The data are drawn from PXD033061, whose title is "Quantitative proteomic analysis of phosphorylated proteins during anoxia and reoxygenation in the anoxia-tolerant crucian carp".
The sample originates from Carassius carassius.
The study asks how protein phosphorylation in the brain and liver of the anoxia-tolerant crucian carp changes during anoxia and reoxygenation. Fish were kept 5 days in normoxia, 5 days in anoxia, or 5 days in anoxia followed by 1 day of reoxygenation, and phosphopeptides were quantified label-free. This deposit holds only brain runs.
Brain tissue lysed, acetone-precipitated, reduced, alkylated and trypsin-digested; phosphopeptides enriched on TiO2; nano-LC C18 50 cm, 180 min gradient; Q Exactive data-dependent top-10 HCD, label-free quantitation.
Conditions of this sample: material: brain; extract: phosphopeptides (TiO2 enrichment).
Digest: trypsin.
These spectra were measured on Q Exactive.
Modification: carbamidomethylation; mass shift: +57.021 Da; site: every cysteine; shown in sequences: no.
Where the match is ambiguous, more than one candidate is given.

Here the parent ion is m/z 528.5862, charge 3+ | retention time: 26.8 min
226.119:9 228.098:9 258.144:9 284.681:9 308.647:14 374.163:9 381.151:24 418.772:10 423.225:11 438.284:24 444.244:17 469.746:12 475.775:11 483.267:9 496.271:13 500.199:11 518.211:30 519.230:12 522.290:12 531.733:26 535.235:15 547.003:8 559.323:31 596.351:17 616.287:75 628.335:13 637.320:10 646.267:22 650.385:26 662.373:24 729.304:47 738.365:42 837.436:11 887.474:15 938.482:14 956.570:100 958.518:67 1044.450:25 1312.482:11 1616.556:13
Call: HGADHQTVTDVFEK (prob. 0.99)
Modifications: none | Chemical formula: C68H102N20O24 | Monoisotopic mass: 1582.7376 Da | Mass error: -0.5 ppm | Observed mass: 1582.737 Da
Interpreted peaks: 258.144 -> y2-H2O, 374.163 -> b7++, 381.151 -> b4, 423.225 -> y3, 469.746 -> y8++, 500.199 -> b5-H2O, 518.211 -> b5, 522.290 -> y4, 531.733 -> b10++, 637.320 -> y5, 646.267 -> b6, 729.304 -> b7-H2O, 738.365 -> y6, 837.436 -> y7, 938.482 -> y8, 1044.450 -> b10-H2O